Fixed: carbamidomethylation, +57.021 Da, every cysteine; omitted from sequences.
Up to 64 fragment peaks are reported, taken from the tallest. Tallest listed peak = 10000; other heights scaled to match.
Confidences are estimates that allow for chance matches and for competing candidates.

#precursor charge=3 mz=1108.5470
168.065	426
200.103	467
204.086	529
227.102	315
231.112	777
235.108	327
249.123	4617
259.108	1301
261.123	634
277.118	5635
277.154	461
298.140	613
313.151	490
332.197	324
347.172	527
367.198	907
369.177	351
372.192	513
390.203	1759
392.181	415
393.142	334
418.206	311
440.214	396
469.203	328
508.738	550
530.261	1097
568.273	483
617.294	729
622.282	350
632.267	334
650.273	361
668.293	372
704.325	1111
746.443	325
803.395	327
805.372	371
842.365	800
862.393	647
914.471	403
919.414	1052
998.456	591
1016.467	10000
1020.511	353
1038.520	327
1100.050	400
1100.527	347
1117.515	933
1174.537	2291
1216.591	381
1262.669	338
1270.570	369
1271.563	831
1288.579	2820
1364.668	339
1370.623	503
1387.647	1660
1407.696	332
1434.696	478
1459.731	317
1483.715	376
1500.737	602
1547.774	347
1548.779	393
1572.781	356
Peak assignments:
367.198 y3 +GYK
530.261 y4 +Y
617.294 y5 +S
704.325 y6 +S
805.372 y7 +T
862.393 y8 +G
919.414 y9 +G
1016.467 y10 +P
508.738 y10^2
1117.515 y11 +T
1174.537 y12 +G
1288.579 y13 +N
1387.647 y14 +V
1500.737 y15 +L
277.118 b2 +[Acetyl]-AY
390.203 b3 +L
668.293 b5 +YD
1038.520 b8 +NKK
803.395 b14^2
998.456 y10-H2O
1270.570 y13-H2O
1271.563 y13-NH3
1370.623 y14-NH3
1483.715 y15-NH3
259.108 b2-H2O
372.192 b3-H2O
1020.511 b8-H2O
1459.731 b13-H2O
249.123 a2
200.103 internal-AQ
227.102 internal-PE
277.154 internal-YL
298.140 internal-PEA
313.151 internal-GTPG
332.197 internal-FAL
347.172 internal-AQF
369.177 internal-PEAA
392.181 internal-LYD
393.142 internal-YDN
418.206 internal-AAQF
440.214 internal-PEAAA
568.273 internal-PEAAAQ
Sequence: [Acetyl]-AYLYDNKKPEAAAQFALVNGTPGGTSSYGYK (likely, 75%)
Observed mass: 3322.619 Da

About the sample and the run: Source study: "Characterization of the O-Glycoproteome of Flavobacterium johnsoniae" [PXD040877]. Species sampled: Flavobacterium johnsoniae UW101. Sample conditions: strain: UW101; extract: SDS-PAGE gel bands, trypsin digest. Proteolytic enzyme: trypsin. Mass spectrometer: Orbitrap Fusion Lumos.